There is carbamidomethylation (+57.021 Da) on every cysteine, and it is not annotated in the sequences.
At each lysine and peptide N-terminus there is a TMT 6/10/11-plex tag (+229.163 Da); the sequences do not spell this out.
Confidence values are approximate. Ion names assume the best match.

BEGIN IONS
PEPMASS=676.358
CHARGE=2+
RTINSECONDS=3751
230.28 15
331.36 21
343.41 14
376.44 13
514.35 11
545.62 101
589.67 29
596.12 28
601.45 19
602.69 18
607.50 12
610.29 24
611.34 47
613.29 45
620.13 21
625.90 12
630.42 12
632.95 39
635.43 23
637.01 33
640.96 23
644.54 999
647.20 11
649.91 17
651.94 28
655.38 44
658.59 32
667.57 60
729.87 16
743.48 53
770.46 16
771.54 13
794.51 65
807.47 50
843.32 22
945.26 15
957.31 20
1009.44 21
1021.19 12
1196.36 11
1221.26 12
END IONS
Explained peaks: 331.36 [y3 +VGR], 807.47 [y7], 1009.44 [y9 +SD], 545.62 [b3 +ISD], 658.59 [b4 +I], 667.57 [parent-H2O^2]
Sequences that fit:
- ISDISM(ox)EVGR, probability 0.90
Modifications: oxidation on M6
Formula: C53[13C]4H99N14[15N]O20S
Calculated monoisotopic mass: 1350.7016 Da
Precursor neutral mass: 1350.701 Da
Order not shown by the fragments: S2-D3, S5-E7, V8-R10

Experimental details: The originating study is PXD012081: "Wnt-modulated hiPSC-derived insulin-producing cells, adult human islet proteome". Sample from Homo sapiens. The sample: run type: fraction series; material: hiPSC-derived pancreatic endocrine cells and adult pancreatic islets (mixed in TMT pool); extract: basic pH reversed-phase peptide fraction. Digestion enzyme: trypsin. Fragmentation: CID; instrument: Orbitrap Fusion. MS2 resolution: low (0.5 m/z tolerance).